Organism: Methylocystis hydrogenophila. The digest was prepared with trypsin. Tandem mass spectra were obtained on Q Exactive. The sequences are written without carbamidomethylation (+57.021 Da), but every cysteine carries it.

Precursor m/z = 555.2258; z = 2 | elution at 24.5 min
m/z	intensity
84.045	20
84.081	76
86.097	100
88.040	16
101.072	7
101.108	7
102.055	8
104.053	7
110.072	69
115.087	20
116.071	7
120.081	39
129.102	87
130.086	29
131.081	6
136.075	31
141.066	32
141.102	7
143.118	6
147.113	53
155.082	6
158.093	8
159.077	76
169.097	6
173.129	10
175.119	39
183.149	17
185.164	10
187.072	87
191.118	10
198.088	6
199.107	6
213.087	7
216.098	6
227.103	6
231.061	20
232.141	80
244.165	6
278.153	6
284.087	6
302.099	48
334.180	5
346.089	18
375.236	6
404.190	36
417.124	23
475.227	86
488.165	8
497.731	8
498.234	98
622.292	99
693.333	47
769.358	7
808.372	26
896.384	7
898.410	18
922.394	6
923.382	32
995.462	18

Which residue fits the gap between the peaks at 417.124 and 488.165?
Peak-to-peak difference 71.041; matches alanine (A), residue mass 71.037.

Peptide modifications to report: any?
No, there is none to report.

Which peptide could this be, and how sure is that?
ADDDAFAGDGR
ID confidence: secure, 99%

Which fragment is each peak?
88.040 imm. D; 120.081 imm. F; 158.093 y1-17; 159.077 a2; 175.119 y1; 187.072 b2; 231.061 internal-DD; 232.141 y2; 284.087 b3-18; 302.099 b3; 346.089 internal-DDD; 404.190 y4; 417.124 b4; 475.227 y5; 488.165 b5; 622.292 y6; 693.333 y7; 923.382 y9

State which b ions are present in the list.
b2, b3, b4 and b5.

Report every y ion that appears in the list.
y1, y2, y4, y5, y6, y7 and y9.